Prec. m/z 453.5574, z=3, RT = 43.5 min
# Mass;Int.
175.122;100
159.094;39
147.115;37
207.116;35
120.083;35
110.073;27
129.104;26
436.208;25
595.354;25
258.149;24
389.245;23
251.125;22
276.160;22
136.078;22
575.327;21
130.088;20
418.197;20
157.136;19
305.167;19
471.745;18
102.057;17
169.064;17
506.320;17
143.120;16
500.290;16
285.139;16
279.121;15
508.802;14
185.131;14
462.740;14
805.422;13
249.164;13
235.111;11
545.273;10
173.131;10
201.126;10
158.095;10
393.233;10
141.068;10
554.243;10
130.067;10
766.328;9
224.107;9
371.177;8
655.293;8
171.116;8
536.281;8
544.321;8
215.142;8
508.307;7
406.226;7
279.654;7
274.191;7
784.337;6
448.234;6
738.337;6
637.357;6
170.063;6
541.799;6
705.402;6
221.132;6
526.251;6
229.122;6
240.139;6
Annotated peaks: {"y1 +K": 147.115, "y2 +E": 276.160, "y3 +L": 389.245, "y4 +W": 575.327, "y6 +TE": 805.422, "y7^2+ +H": 471.745, "b2 +[-18.0106]-EG": 169.064, "b5 +TFH": 554.243, "b6 +T": 655.293, "b7 +E": 784.337, "y1-H2O": 129.104, "y1-NH3": 130.088, "y2-H2O": 258.149, "y4-NH3^2+": 279.654, "y7-H2O^2+": 462.740, "b7-H2O": 766.328, "a2": 141.068, "a5": 526.251, "imm(E)": 102.057, "imm(H)": 110.073, "imm(F)": 120.083, "imm(W)": 159.094}
Best hit: [-18.0106]-EGTFHTEWLEK - 70%; or something else - 30%

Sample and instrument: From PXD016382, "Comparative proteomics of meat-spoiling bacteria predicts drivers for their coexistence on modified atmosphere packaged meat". Sample conditions: material: bacterial cells; medium: meat simulation medium; time: exponential growth phase. Digestion: trypsin. Recorded with HCD fragmentation (instrument: Q Exactive HF-X).